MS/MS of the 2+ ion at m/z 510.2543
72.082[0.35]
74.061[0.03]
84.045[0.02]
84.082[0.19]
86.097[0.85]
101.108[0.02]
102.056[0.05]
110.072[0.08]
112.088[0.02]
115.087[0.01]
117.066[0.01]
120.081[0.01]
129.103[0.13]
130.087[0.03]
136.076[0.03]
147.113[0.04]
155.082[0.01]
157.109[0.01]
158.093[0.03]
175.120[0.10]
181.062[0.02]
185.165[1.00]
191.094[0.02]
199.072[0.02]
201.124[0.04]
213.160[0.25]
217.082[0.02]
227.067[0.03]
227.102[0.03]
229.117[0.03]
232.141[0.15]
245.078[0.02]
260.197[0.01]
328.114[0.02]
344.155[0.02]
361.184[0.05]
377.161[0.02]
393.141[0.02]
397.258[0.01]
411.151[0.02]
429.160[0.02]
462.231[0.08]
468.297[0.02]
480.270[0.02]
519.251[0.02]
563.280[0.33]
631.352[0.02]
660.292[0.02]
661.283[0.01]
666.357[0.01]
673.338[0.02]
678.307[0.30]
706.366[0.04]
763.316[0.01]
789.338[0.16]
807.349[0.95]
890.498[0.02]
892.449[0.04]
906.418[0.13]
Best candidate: LVEDTTEGR 0.99
Modified residues: none | Monoisotopic mass: 1018.4931 Da | Matched intensity: 84% | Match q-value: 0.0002 | Order taken from the database: none
Fragment ions: 72.082 (V immonium) | 74.061 (T immonium) | 84.045 (E-H2O immonium) | 86.097 (L/I immonium) | 102.056 (E immonium) | 112.088 (R-NH3 immonium) | 157.109 (y1-H2O) | 158.093 (y1-NH3) | 175.120 (y1) | 185.165 (a2) | 199.072 (int(DT-H2O)) | 201.124 (int(VE-CO)) | 213.160 (b2) | 217.082 (int(DT)) | 227.067 (int(ED-H2O)) | 229.117 (int(VE)) | 232.141 (y2) | 245.078 (int(ED)) | 344.155 (y3-NH3) | 361.184 (y3) | 462.231 (y4) | 563.280 (y5) | 660.292 (y6-H2O) | 661.283 (y6-NH3) | 678.307 (y6) | 789.338 (y7-H2O) | 807.349 (y7) | 906.418 (y8)

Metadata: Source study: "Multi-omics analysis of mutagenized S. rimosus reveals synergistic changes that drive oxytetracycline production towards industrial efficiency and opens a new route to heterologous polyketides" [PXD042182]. Sample organism: Streptomyces rimosus subsp. rimosus. For digestion, trypsin was used. Instrument: Q Exactive HF. The peak lists were processed by MaxQuant, which moves fragments of known charge to their 1+ m/z.